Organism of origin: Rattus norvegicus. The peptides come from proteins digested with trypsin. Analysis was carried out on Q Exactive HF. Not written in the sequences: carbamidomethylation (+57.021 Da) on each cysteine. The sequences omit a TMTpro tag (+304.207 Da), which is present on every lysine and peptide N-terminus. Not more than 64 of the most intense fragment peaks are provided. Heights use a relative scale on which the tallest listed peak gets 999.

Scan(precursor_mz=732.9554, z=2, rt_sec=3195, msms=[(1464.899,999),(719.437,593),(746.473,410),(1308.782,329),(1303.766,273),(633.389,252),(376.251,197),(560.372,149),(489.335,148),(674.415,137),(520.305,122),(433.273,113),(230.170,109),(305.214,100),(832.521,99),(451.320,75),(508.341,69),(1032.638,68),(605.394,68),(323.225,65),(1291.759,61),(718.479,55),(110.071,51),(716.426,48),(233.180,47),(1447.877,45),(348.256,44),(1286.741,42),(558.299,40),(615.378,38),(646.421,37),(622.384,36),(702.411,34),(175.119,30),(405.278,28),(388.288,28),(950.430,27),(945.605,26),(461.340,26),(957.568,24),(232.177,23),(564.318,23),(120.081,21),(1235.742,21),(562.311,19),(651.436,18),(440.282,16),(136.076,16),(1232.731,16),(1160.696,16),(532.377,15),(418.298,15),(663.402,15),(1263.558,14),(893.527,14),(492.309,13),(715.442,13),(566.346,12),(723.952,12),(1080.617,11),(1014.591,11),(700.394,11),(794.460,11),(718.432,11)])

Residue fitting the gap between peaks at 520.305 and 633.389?
Observed difference: 113.084. Matching residue: leucine or isoleucine (L/I). Residue mass: 113.084.

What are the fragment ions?
y1 +K at 451.320 | y2 +G at 508.341 | y3 +N at 622.384 | y4 +P at 719.437 | y5 +L at 832.521 | y6 +L at 945.605 | y7 +S at 1032.638 | b1 +Q at 433.273 | b2 +S at 520.305 | b3 +L at 633.389 | b4 +L at 746.473 | b6 +PN at 957.568 | b7 +G at 1014.591 | y4-NH3 at 702.411 | b3-H2O at 615.378 | a1 at 405.278 | a2 at 492.309 | a3 at 605.394 | a4 at 718.479 | precursor-H2O²⁺ at 723.952 | precursor at 1464.899 | tag ion at 305.214

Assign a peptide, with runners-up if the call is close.
  QSLLPNGK | very high

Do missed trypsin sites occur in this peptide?
No site was missed.

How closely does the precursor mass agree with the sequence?
Theoretical m/z 732.9551; mass error +0.4 ppm.

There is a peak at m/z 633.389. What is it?
The ion b3 accounts for m/z 633.389: the first 3 residues (QSL), charge 1+.

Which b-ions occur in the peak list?
b1, b2, b3, b4, b6 and b7.